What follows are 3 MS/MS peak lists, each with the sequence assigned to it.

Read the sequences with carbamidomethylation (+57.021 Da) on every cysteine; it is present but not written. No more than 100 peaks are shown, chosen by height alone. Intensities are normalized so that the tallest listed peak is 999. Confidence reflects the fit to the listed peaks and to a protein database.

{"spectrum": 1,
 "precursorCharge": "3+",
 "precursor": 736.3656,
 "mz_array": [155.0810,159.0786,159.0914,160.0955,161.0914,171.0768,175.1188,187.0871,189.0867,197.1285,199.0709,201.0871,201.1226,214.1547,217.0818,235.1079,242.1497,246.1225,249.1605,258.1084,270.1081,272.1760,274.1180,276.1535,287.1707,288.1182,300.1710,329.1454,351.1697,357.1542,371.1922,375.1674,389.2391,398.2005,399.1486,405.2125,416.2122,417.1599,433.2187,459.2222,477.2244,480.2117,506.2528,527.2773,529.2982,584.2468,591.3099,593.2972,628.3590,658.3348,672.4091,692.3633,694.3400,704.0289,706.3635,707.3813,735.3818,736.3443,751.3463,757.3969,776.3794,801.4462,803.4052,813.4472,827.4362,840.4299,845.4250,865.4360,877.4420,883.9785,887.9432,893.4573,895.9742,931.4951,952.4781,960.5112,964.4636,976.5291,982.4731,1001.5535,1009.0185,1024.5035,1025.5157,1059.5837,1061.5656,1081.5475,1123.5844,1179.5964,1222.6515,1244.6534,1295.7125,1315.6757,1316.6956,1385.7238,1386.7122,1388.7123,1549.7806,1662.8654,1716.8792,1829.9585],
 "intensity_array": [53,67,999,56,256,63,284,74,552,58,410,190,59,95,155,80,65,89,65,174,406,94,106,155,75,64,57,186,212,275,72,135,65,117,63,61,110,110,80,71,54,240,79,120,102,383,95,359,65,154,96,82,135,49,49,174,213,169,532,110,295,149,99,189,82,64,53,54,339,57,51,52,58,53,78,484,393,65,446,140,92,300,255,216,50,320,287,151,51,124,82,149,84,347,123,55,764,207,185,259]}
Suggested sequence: DTAEQIYAANENLQEKLEK 99%
Molecular formula: C94H151N25O36
Precursor error: -0.2 ppm
Share of listed intensity explained: 24%
Interpreted peaks:
ion	m/z
y13+	1549.7806
a2+	189.0867
b2-H2O+	199.0709
b3-H2O+	270.1081
y14+	1662.8654
internal AEQ	329.1454
y2+	276.1535
b2+	217.0818
y11++	658.3348
y11+	1315.6757
y8+	1001.5535
y10+	1244.6534
y6-NH3+	757.3969
b4+	417.1599
internal EQI	371.1922
y3+	389.2391
y5-H2O+	628.3590
b3+	288.1182
b4-H2O+	399.1486
internal QIY	405.2125
y15++	895.9742

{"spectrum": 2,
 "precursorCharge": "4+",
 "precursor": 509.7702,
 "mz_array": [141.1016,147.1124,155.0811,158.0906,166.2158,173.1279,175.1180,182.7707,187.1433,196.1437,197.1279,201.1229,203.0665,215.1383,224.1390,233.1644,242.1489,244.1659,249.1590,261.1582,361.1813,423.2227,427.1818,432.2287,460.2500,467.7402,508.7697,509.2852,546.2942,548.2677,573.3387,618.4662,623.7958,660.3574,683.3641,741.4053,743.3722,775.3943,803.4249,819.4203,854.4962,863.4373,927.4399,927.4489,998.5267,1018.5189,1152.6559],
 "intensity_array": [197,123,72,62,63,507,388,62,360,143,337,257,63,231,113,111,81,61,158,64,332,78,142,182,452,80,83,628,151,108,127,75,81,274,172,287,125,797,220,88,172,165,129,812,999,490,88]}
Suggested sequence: KPLSISDLSPAPM[Oxidation]HGSNLR 90%
Molecular formula: C87H146N26O28S
Precursor error: -0.2 ppm
Share of listed intensity explained: 20%
Interpreted peaks:
ion	m/z
y8+	927.4489
y1+	175.1180
b7+	741.4053
b8+	854.4962
y6+	683.3641
y5+	546.2942
y10++	548.2677
y1-NH3+	158.0906

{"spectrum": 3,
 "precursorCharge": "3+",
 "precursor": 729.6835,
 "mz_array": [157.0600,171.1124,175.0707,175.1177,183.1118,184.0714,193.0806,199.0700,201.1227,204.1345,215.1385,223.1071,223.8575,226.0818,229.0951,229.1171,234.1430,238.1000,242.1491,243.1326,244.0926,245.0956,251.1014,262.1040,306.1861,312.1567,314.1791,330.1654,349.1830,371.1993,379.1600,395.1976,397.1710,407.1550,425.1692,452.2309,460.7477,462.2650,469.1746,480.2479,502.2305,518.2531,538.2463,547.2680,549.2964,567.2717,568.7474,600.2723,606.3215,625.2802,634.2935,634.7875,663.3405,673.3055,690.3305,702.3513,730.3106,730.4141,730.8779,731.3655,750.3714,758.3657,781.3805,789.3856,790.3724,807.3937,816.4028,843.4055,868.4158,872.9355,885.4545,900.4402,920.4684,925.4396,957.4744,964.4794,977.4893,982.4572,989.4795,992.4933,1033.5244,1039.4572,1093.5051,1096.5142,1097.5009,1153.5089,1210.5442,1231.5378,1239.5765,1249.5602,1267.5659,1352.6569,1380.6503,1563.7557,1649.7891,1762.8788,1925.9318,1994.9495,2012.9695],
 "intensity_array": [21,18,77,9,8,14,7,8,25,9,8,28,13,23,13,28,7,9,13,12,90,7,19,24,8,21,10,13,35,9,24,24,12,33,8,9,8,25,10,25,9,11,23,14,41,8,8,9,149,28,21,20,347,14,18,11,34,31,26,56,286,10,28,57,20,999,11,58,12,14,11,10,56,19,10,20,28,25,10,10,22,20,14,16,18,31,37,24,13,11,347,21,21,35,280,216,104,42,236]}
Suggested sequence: IEEALHGNLNNSSSSRESSR 90%
Molecular formula: C86H143N31O36
Precursor error: -1.2 ppm
Share of listed intensity explained: 14%
Interpreted peaks:
ion	m/z
b7+	750.3714
b18+	1925.9318
b19-H2O+	1994.9495
y11+	1210.5442
y3+	349.1830
b9+	977.4893
b9-H2O++	480.2479
y9+	982.4572
y7-H2O+	790.3724
b13++	690.3305
y10+	1096.5142
y16++	872.9355
b2+	243.1326
y1+	175.1177
a2+	215.1385

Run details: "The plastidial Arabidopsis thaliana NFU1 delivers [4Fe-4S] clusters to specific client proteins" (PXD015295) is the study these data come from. Species sampled: Arabidopsis thaliana. Conditions of this sample: material: seedlings; time: 14 days; extract: anti-GFP co-immunoprecipitate. Digestion: trypsin. Recorded on Q Exactive. Processing: isotope clusters collapsed and converted to charge 1; other peaks left as measured.